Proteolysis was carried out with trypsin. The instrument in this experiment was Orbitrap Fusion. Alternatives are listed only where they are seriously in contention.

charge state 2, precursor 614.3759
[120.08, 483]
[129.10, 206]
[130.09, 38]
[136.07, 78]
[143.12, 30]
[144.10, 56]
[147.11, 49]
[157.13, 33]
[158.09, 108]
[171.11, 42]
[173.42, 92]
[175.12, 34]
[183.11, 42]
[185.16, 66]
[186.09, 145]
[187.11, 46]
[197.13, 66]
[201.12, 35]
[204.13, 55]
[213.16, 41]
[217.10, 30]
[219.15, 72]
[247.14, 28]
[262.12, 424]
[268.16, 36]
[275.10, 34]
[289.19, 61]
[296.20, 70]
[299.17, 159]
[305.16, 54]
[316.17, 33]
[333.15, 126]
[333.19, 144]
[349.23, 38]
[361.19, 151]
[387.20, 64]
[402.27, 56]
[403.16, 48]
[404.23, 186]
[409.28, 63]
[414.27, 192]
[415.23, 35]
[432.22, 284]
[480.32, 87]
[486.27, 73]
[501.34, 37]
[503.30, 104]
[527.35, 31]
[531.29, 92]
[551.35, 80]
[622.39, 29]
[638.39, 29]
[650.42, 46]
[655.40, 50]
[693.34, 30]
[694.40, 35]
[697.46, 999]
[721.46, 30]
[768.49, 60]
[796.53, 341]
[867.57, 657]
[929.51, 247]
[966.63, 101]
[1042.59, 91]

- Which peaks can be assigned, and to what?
  147.11 -> y1, 289.19 -> y3, 402.27 -> y4, 501.34 -> y5, 697.46 -> y7, 349.23 -> y7 2+, 796.53 -> y8, 867.57 -> y9, 966.63 -> y10, 262.12 -> b3, 361.19 -> b4, 432.22 -> b5, 531.29 -> b6, 129.10 -> y1-H2O, 130.09 -> y1-NH3, 201.12 -> y2-NH3, 333.19 -> a4, 404.23 -> a5, 503.30 -> a6, 143.12 -> VA-CO internal, 171.11 -> VA internal, 185.16 -> VL-CO internal, 197.13 -> VP internal, 213.16 -> VL internal, 219.15 -> FV-CO internal, 247.14 -> FV internal, 268.16 -> AVP internal, 296.20 -> VPV internal, 409.28 -> PVVL internal, 480.32 -> PVVLA internal, 551.35 -> PVVLAA internal, 120.08 -> immonium F

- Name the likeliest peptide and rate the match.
  GGFVAVPVVLAAK
Match confidence: 99%

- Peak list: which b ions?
  b3, b4, b5 and b6.

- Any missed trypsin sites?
  Zero.

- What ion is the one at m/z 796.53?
  m/z 796.53: y8, the last 8 residues (VPVVLAAK), charge 1+.